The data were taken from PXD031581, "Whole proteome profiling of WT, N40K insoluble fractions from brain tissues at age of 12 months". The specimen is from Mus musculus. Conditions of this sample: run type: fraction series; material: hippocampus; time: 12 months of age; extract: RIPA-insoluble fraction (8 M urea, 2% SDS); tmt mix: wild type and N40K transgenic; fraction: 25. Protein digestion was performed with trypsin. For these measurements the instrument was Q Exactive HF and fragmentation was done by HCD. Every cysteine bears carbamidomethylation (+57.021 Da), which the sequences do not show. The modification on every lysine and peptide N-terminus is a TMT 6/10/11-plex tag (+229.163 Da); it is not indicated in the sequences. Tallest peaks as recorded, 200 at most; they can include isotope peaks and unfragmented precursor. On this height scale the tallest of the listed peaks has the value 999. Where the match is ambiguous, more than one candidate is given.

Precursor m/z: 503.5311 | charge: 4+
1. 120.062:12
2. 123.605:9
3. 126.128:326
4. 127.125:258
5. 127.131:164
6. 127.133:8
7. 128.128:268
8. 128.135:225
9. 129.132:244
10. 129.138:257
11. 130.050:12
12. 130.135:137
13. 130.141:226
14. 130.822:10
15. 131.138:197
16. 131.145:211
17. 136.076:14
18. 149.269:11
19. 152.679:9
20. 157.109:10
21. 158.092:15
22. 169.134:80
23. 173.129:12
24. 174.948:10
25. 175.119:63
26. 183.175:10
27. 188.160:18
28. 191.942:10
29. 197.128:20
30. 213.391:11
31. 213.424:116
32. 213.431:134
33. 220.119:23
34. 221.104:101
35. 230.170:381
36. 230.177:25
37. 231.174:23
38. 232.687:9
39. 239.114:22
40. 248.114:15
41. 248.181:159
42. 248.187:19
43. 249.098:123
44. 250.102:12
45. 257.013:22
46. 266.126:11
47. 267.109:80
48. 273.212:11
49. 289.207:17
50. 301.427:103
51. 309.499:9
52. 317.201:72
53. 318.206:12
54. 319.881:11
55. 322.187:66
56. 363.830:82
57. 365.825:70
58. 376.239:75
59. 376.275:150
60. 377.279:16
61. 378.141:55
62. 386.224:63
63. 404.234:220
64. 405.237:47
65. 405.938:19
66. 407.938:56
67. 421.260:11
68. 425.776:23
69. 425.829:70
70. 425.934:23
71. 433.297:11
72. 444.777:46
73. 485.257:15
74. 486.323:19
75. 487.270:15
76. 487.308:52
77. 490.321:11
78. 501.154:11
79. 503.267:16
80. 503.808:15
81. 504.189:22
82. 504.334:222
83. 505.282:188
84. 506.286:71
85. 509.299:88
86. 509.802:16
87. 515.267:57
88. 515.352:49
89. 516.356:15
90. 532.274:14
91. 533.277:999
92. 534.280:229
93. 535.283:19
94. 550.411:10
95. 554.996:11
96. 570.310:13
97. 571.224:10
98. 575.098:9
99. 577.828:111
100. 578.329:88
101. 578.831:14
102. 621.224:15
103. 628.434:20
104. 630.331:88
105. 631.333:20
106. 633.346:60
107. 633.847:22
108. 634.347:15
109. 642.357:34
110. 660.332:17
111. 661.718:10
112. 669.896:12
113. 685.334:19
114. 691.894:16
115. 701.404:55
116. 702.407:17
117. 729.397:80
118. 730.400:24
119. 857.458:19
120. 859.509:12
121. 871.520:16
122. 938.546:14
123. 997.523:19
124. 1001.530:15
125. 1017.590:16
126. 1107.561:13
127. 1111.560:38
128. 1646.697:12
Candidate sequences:
#1 SSEPVQHEENIRK: confident
Molecular formula: C80[13C]8H145N23[15N]2O28 | Theoretical neutral mass: 2010.0900 Da | Intensity explained: 74% | Protein match: Tight junction protein 2 (Tjp2, Q9Z0U1) | Position in protein: 934-946 | Neutral mass: 2010.095 Da | Residues whose order the peaks leave open: E9-R12
Assigned peaks: 533.277 b_3, 230.170 whole tag, 126.128 reporter, 128.128 reporter, 127.125 reporter, 129.138 reporter, 129.132 reporter, 534.280 b_3 iso1, 130.141 reporter, 128.135 reporter, 404.234 b_2, 131.145 reporter, 131.138 reporter, 505.282 a_3, 127.131 reporter, 376.275 y_1, 130.135 reporter, 249.098 internal HE-18, 577.828 y_7^2+, 578.329 y_7^2+ iso1, 630.331 b_4, 509.299 y_6^2+, 729.397 b_5, 267.109 internal HE, 169.134 internal PV-28, 376.239 a_2, 317.201 b_1, 506.286 a_3 iso1, 386.224 b_2-18, 633.346 y_8-17^2+, 515.267 b_3-18, 701.404 a_5, 515.352 y_2-17, 405.237 b_2 iso1, 444.777 y_5^2+, 730.400 b_5 iso1, 231.174 whole tag iso1, 633.847 y_8-17^2+ iso1, 239.114 internal HE-28, 628.434 y_3-17, 631.333 b_4 iso1, 197.128 internal PV, 857.458 b_6, 535.283 b_3 iso2, 702.407 a_5 iso1, 289.207 a_1, 377.279 y_1 iso1, 871.520 y_5-17, 1017.590 y_6, 509.802 y_6^2+ iso1, 634.347 y_8-17^2+ iso2, 516.356 y_2-17 iso1, 578.831 y_7^2+ iso2, 318.206 b_1 iso1, 250.102 internal HE-18 iso1, 266.126 internal QH, 127.133 reporter